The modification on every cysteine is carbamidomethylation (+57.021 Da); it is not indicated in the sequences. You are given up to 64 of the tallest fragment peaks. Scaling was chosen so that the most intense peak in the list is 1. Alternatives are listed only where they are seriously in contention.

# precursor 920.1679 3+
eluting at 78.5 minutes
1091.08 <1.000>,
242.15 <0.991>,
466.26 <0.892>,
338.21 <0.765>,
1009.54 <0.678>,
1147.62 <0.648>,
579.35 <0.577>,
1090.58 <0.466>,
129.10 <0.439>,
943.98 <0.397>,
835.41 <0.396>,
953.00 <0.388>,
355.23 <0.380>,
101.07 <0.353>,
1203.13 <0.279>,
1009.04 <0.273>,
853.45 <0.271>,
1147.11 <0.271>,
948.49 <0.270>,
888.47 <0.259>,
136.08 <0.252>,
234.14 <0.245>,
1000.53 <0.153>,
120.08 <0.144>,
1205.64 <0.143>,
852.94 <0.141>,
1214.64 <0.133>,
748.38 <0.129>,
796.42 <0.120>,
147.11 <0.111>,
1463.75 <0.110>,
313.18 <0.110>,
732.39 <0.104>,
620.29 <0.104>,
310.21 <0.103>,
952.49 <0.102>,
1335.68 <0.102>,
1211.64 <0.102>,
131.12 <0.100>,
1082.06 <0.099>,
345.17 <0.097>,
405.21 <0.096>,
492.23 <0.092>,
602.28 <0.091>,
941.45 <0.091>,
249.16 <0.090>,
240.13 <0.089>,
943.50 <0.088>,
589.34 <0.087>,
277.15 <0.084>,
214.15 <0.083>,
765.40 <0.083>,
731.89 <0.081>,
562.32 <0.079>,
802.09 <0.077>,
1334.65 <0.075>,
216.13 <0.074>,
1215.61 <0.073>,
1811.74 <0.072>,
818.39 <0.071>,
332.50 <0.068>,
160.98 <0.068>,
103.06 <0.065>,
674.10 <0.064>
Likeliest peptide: [-17.0265]-QLLQLYLQALEKEGSLLSKQEESK (0.99)
Calculated monoisotopic mass: 2757.4800 Da; Precursor error: +0.7 ppm; Explained intensity: 80%; Protein's organism: Homo sapiens; Observed mass: 2757.482 Da
Peak annotations:
immonium Q: 101.07
y1-H2O: 129.10
immonium Y: 136.08
y1: 147.11
internal-LQ-CO: 214.15
y2-H2O: 216.13
y2: 234.14
internal-LQ: 242.15
internal-LY-CO: 249.16
internal-LY: 277.15
a3: 310.21
internal-LQA: 313.18
b3: 338.21
y3-H2O: 345.17
internal-LLQ: 355.23
internal-QLY: 405.21
b4: 466.26
y4: 492.23
b5-NH3: 562.32
b5: 579.35
y5-H2O: 602.28
y5: 620.29
y13²⁺: 731.89
y13²⁺ M+1: 732.39
y6: 748.38
y14²⁺: 796.42
y7-NH3: 818.39
y7: 835.41
y15²⁺: 852.94
y15²⁺ M+1: 853.45
y16²⁺: 888.47
y17-H2O²⁺: 943.50
y17-NH3²⁺: 943.98
y8: 948.49
y17²⁺: 952.49
y18-NH3²⁺: 1000.53
y18²⁺: 1009.04
y19-NH3²⁺: 1082.06
y19²⁺: 1090.58
y19²⁺ M+1: 1091.08
y20²⁺: 1147.11
y20²⁺ M+1: 1147.62
y11: 1205.64
y12: 1334.65

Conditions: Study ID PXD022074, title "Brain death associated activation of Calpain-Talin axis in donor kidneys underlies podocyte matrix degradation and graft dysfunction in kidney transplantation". The sample material stems from Homo sapiens. Protease for the digest: trypsin. The measurements were made on Q Exactive HF.